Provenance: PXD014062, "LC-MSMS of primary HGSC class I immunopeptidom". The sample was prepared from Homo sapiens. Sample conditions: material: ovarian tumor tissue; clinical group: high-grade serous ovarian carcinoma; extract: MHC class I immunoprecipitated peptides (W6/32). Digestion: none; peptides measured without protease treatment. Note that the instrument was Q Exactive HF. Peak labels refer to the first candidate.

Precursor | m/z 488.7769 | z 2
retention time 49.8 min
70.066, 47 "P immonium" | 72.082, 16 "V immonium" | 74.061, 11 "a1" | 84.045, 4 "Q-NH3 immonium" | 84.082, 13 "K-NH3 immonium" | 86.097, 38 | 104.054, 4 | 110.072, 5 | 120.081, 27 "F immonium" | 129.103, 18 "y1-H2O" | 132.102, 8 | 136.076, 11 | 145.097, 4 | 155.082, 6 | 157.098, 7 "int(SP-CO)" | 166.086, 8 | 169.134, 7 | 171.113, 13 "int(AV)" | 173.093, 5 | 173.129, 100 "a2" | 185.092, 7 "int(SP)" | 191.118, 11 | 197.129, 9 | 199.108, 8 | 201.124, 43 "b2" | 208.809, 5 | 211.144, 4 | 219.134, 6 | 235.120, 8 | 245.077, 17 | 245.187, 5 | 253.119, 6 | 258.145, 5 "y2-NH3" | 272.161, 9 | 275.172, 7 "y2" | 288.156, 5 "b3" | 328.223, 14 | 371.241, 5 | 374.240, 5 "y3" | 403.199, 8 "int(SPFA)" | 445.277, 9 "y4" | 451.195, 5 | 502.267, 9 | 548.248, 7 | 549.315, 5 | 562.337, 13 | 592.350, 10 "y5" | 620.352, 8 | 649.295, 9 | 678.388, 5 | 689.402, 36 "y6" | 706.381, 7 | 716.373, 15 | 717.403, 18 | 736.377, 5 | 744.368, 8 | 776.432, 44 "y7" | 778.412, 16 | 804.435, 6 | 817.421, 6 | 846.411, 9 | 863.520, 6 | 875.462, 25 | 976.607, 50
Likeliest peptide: TVSPFAVQK
ID confidence: 0.99
Modifications: none; Molecular formula: C45H73N11O13; Monoisotopic mass: 975.5389 Da; Error: +0.3 ppm; Matched intensity: 50%; Measured neutral mass: 975.539 Da; Order not fixed by the main ion series: T1-V2, Q8-K9
Looks chimeric with: TPSEPHPVL, charge 2, m/z 488.76; its peaks: y1 132.102, b2 199.108, y3 328.223, y5 562.337, b6 649.295, y7 778.412, y8 875.462